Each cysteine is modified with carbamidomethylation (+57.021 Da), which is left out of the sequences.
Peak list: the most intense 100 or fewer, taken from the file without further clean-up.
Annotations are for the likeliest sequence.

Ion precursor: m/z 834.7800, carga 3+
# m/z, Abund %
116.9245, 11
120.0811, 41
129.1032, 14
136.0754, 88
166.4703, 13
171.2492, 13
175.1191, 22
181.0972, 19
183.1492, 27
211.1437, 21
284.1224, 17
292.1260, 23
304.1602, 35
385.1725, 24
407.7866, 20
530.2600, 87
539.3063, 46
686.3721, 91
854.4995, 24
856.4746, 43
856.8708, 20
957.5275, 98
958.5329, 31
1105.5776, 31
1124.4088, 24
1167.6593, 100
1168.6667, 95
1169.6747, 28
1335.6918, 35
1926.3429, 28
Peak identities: y1 +R 175.1191; y5 539.3063; y6 +F 686.3721; y8 +GI 856.4746; y9 +T 957.5275; y11 +PI 1167.6593; b10 1105.5776; int. PI-CO 183.1492; int. PI 211.1437; F immonium 120.0811; y9 isotope 958.5329; y11 isotope 1168.6667; y11 2nd isotope 1169.6747
Call: TSVTRQADFVQTPITGIFGGHIR with an M+1 precursor - highly likely, 90%
Modifications: none
Chemical formula: C111H177N33O33
Measured neutral mass: 2501.318 Da (M+1 peak)

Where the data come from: The biological material was derived from Homo sapiens. The peptides come from proteins digested with trypsin. Dissociation method: HCD.